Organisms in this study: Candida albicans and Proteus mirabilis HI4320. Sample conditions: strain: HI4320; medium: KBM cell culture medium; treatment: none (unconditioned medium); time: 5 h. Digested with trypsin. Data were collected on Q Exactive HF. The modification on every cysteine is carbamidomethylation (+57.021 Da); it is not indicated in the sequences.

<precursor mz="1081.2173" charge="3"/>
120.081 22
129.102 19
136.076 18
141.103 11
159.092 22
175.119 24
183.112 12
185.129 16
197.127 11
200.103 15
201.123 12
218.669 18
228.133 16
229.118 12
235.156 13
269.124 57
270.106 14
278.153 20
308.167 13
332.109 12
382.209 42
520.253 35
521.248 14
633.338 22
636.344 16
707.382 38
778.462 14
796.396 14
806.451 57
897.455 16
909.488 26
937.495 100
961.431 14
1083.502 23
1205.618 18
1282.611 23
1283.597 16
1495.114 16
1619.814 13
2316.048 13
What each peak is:
ion	m/z
y2 +MK	278.153
y4 +NQ	520.253
y5 +L	633.338
y6 +Y	796.396
y7 +T	897.455
y9 +GE	1083.502
y11 +AQ	1282.611
b3 +HGI	308.167
b6 +TIN	636.344
b7 +A	707.382
b8 +V	806.451
b9 +M	937.495
b12 +PGN	1205.618
y1-H2O	129.102
int(QA)	200.103
int(IN)	228.133
int(PGN)	269.124
int(PGNI)	382.209
Y immonium	136.076
Leading candidate: HGITINAVMPGNILTEGLQAQGETYLNQMK
Certainty: 90%
Modifications: none; Chemical formula: C140H229N39O45S2; Mass error: +0.9 ppm; Explained intensity: 63%; Bond coverage: 13 of 29; Protein: Probable short chain dehydrogenase (PMI3202, B4F158); Residues: 172-201; Species: Proteus mirabilis